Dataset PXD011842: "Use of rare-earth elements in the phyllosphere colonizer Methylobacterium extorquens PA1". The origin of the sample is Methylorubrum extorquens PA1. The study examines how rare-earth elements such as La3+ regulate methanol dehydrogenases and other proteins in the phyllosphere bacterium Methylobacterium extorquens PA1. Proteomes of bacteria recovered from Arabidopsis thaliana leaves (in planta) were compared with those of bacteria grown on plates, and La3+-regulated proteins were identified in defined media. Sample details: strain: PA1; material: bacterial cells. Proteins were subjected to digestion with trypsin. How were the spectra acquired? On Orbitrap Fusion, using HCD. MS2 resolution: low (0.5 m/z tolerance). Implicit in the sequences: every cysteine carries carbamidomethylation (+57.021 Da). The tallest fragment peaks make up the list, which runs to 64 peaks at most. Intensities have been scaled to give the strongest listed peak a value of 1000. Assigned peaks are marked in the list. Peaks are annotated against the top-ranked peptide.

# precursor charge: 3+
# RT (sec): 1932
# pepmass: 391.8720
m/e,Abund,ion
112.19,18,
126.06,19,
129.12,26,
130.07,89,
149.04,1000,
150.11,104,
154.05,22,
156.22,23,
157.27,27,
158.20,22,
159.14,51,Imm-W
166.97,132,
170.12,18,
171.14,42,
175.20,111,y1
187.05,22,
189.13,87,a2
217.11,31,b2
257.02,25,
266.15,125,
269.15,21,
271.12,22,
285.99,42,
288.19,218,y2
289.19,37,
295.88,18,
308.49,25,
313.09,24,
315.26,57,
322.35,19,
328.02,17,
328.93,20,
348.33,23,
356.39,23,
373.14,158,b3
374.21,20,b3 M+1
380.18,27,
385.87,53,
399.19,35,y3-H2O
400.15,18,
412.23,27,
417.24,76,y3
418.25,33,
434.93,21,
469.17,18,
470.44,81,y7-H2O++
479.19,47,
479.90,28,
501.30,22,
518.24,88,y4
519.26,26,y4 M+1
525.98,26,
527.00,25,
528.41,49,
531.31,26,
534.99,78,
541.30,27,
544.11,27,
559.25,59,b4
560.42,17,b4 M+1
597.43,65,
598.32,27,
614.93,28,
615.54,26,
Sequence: SERWPTEIR
Estimated confidence: very high
PTMs: none
Theoretical neutral mass: 1172.5938 Da
Share of listed intensity explained: 28%
Cleavages seen: 7 of 8
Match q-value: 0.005
Precursor neutral mass: 1172.594 Da
Order taken from the database: S1-E2